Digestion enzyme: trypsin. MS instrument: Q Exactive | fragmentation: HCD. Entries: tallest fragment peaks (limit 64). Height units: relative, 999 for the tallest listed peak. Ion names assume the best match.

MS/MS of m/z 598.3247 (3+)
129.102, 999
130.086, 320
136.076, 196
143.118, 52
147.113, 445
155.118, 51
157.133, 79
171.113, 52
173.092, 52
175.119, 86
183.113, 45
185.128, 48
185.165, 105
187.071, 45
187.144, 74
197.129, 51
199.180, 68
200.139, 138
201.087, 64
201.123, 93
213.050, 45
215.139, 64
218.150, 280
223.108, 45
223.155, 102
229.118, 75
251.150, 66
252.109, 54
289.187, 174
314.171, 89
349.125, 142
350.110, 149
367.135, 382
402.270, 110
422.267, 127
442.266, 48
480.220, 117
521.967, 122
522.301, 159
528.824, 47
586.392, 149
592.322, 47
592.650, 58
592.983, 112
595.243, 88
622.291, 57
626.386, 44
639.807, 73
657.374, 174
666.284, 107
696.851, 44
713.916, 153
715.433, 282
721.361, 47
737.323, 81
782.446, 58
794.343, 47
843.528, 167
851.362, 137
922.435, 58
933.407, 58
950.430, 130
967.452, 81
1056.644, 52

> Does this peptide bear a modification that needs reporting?
No modification to report.

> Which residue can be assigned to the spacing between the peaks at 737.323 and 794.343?
The separation is 57.020, consistent with glycine (G) at residue mass 57.021.

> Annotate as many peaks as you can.
| m/z | ion |
|---|---|
| 129.102 | y1-H2O |
| 130.086 | y1-NH3 |
| 147.113 | y1 |
| 157.133 | int AI-CO |
| 173.092 | int EA-CO |
| 185.128 | int AI |
| 187.071 | int DA |
| 200.139 | y2-H2O |
| 201.087 | int EA |
| 201.123 | y2-NH3 |
| 213.050 | b2-NH3 |
| 218.150 | y2 |
| 223.155 | int HI-CO |
| 229.118 | int ID |
| 251.150 | int HI |
| 252.109 | int NH |
| 289.187 | y3 |
| 314.171 | int EAI |
| 349.125 | b3-H2O |
| 350.110 | b3-NH3 |
| 367.135 | b3 |
| 402.270 | y4 |
| 422.267 | y8++ |
| 442.266 | int KEAI |
| 480.220 | b4 |
| 521.967 | y16+++ |
| 522.301 | y16+++ isotope |
| 528.824 | y11++ |
| 586.392 | y6 |
| 592.322 | p-H2O+++ |
| 592.650 | p-NH3+++ |
| 592.983 | p-NH3+++ isotope |
| 595.243 | b5 |
| 639.807 | b13++ |
| 657.374 | y14++ |
| 666.284 | b6 |
| 713.916 | y15++ |
| 715.433 | y7 |
| 737.323 | b7 |
| 782.446 | y16++ |
| 794.343 | b8 |
| 843.528 | y8 |
| 851.362 | b9 |
| 922.435 | a10 |
| 933.407 | b10-NH3 |
| 950.430 | b10 |
| 1056.644 | y11 |

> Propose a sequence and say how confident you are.
DNHIDAAGGVKEAILAAK
Estimated probability: 0.99